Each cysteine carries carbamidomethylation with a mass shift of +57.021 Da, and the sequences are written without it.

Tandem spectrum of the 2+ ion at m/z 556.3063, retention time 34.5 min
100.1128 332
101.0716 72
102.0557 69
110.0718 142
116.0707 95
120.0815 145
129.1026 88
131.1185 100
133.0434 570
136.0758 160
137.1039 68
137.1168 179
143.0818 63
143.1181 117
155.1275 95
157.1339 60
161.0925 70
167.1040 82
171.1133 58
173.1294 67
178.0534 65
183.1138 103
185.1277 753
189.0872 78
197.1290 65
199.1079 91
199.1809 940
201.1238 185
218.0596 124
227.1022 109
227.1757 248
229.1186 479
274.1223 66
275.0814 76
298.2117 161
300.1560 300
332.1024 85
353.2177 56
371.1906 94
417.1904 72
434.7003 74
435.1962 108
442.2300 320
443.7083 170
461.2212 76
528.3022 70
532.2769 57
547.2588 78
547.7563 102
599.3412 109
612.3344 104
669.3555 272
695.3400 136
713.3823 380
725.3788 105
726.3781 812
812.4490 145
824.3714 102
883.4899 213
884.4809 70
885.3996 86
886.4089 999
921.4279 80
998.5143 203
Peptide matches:
* IDAVNAETIR[Label:13C(6)15N(4)] - 0.99
Mods: a heavy SILAC label on R10 | Chemical formula: C40[13C]6H80N10[15N]4O17 | Theoretical neutral mass: 1110.5909 Da | Error: +6.5 ppm | Explained intensity: 27% | Bond coverage: 8 of 9 | Stretches of unproven order: E7-T8
Identified fragments: 185.13 -> y1 | 298.21 -> y2 | 528.30 -> y4 | 599.34 -> y5 | 713.38 -> y6 | 812.45 -> y7 | 883.49 -> y8 | 998.51 -> y9 | 229.12 -> b2 | 300.16 -> b3 | 695.34 -> b7-H2O | 201.12 -> a2 | 102.06 -> imm(E)

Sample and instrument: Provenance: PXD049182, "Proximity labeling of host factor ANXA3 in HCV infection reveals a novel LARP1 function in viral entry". Conditions of this sample: organism: Homo sapiens; hepatitis C virus; strain: Huh7.5; material: cell lysate streptavidin pull-down; extract: biotinylated proteins, streptavidin enrichment, in-gel trypsin digest. Peptides were generated by digestion with trypsin. MS2 spectra: HCD, acquired on Q Exactive.